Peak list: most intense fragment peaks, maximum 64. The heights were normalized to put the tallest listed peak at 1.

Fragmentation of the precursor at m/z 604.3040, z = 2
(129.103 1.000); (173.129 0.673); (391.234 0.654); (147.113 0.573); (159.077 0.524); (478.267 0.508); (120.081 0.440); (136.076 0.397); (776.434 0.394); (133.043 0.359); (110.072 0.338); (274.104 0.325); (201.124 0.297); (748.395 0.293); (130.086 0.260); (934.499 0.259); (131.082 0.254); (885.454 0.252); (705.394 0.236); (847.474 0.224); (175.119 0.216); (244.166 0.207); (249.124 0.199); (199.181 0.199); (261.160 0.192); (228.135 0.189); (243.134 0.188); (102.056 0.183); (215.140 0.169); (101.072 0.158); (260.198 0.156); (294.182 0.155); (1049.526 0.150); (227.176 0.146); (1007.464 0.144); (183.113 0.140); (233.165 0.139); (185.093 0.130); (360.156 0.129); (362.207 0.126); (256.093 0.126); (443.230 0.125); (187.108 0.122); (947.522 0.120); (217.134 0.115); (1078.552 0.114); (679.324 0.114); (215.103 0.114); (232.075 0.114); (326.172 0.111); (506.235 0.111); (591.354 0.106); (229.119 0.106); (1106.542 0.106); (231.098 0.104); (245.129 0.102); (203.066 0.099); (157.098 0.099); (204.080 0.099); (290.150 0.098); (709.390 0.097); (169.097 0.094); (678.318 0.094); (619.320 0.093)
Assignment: TGDSAANISPFK, 99%
Error: +4.5 ppm
Share of listed intensity explained: 44%
Source protein: HSPB1-associated protein 1-like (LOC116298321, A0A6P8IB51)
Position in protein: 365-376
Neutral mass: 1206.593 Da
Order taken from the database: none
Ions assigned: 147.113 (y1), 294.182 (y2), 391.234 (y3), 478.267 (y4), 591.354 (y5), 705.394 (y6), 776.434 (y7), 847.474 (y8), 934.499 (y9), 1049.526 (y10), 1106.542 (y11), 159.077 (b2), 274.104 (b3), 129.103 (y1-H2O), 130.086 (y1-NH3), 256.093 (b3-H2O), 131.082 (a2), 120.081 (imm(F))

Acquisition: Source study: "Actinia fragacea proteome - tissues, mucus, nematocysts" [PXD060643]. Species of origin: Actinia fragacea. Experimental condition: extract: SDT buffer protein extract, trypsin digest. Proteolysis: trypsin. The fragmentation method was HCD, and the measurements were made on Q Exactive HF.